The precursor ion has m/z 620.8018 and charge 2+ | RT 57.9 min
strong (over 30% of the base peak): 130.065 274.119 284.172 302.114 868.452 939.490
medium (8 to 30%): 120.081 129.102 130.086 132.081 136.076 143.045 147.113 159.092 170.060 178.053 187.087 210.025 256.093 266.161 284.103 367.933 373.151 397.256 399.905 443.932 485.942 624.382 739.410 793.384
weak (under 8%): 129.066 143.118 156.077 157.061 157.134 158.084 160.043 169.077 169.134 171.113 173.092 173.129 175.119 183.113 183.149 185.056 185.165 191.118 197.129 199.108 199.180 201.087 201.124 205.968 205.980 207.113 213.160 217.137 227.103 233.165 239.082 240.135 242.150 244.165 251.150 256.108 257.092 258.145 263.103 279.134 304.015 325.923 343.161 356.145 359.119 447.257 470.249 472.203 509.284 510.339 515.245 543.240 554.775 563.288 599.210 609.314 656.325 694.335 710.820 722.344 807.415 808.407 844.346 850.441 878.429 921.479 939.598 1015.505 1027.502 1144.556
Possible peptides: {"DWAEDNLIHK": "99%"}
PTMs: none | Theoretical neutral mass: 1239.5884 Da | Cleavages seen: 9 of 9 | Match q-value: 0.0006 | From protein: NACHT, LRR and PYD domains-containing protein 2 (NLRP2, Q9NX02) | Residues: 229-238 | Organism: Homo sapiens | Observed mass: 1239.589 Da | Peptide ends: one end was not made by the enzyme
Identified fragments:
129.102	y1-H2O
130.086	y1-NH3
147.113	y1
159.092	imm W
173.092	int. AE-CO
201.087	int. AE
251.150	int. IH
266.161	y2-H2O
274.119	a2
284.103	b2-H2O
284.172	y2
302.114	b2
343.161	int. DNL
359.119	int. EDN
373.151	b3
397.256	y3
470.249	y8(2+)
472.203	int. EDNL
510.339	y4
554.775	y9-NH3(2+)
563.288	y9(2+)
599.210	b5-H2O
624.382	y5
739.410	y6
844.346	b7
850.441	y7-H2O
868.452	y7
921.479	y8-H2O
939.490	y8

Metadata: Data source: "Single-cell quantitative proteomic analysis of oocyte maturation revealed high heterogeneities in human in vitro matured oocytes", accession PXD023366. Species sampled: Homo sapiens. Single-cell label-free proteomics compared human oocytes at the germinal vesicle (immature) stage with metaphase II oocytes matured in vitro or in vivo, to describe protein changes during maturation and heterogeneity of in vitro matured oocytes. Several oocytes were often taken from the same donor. Conditions of this sample: material: oocyte (single cell); time: germinal vesicle stage; treatment: none (immature). The protein sample was treated with trypsin for digestion. Run on Q Exactive HF, fragmented with HCD.